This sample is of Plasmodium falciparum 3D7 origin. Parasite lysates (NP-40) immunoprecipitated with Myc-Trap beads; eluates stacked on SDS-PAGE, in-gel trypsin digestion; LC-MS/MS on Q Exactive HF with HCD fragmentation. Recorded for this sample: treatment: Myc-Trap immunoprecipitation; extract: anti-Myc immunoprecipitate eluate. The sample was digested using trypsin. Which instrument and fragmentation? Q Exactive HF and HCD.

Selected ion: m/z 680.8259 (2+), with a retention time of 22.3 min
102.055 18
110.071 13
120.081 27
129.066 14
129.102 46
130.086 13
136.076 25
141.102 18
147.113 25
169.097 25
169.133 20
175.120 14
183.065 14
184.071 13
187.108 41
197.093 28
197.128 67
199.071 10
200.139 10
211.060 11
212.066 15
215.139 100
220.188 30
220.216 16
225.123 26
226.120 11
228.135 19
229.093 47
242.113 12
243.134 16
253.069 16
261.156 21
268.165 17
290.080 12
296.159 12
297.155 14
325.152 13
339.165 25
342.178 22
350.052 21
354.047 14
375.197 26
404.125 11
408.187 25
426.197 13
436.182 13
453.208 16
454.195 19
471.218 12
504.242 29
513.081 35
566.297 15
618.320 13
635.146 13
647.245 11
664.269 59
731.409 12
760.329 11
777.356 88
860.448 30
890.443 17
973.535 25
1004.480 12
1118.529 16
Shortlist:
1. EINNILC(cam)ENNK (confidence 90%)
Modifications: carbamidomethylation on C7
Monoisotopic mass: 1359.6453 Da
Intensity explained: 45%
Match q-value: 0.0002
Protein: 26S proteasome regulatory subunit RPN6 (PF3D7_1402300, Q8IM66)
Protein's organism: Plasmodium falciparum
Observed mass: 1359.637 Da
Order not fixed by the main ion series: E1-I2
Matched peaks: 215.139 a(2)+, 777.356 y(6)+, 664.269 y(5)+, 129.102 y(1)-H2O+, 504.242 y(4)+, 375.197 y(3)+, 225.123 b(2)-H2O+, 147.113 y(1)+, 339.165 b(3)-H2O+, 342.178 int INN, 261.156 y(2)+, 454.195 b(4)-NH3+, 102.055 a(1)+, 890.443 y(7)+, 453.208 b(4)-H2O+, 243.134 b(2)+, 1118.529 y(9)+, 566.297 b(5)-H2O+, 130.086 y(1)-NH3+, 1004.480 y(8)+, 471.218 b(4)+, 760.329 y(6)-NH3+, 647.245 y(5)-NH3+, 404.125 int C(cam)EN